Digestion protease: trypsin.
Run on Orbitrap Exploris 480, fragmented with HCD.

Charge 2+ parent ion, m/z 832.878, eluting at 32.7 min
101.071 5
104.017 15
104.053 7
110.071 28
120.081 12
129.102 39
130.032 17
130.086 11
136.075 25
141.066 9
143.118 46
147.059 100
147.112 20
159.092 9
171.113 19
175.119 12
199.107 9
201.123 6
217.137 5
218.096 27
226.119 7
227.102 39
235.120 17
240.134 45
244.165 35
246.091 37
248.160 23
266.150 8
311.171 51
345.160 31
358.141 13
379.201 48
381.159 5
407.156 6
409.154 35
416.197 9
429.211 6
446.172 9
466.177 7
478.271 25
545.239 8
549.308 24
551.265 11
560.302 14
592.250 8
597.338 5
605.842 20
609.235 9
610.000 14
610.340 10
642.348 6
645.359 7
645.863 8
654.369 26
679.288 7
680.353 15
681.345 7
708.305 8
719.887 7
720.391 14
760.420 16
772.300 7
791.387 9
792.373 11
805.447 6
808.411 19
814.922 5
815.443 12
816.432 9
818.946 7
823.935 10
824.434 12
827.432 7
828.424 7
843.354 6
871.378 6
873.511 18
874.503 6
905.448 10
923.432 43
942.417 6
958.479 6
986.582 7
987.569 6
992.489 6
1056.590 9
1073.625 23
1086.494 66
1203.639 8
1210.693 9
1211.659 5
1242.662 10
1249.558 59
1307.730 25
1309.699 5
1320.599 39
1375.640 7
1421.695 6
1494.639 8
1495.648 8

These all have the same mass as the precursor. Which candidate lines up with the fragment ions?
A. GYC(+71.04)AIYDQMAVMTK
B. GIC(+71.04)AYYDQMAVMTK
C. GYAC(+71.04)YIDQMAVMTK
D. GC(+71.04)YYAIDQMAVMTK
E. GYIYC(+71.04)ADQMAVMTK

Option B. The b and y ion matches total 10 for A, 15 for B, 9 for C, 8 for D and 8 for E.

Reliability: 0.90
Identified fragments:
147.11 y1
248.16 y2
379.20 y3
478.27 y4
549.31 y5
680.35 y6
808.41 y7
923.43 y8
1086.49 y9
1249.56 y10
1320.60 y11
1494.64 y12
171.11 b2
345.16 b3
416.20 b4
129.10 y1-H2O
130.09 y1-NH3
791.39 y7-NH3
143.12 a2
407.16 internal YDQ
409.15 internal C(+71.04)AY
446.17 internal DQMA
101.07 Q immonium
104.05 M immonium
136.08 Y immonium
1495.65 y12 iso1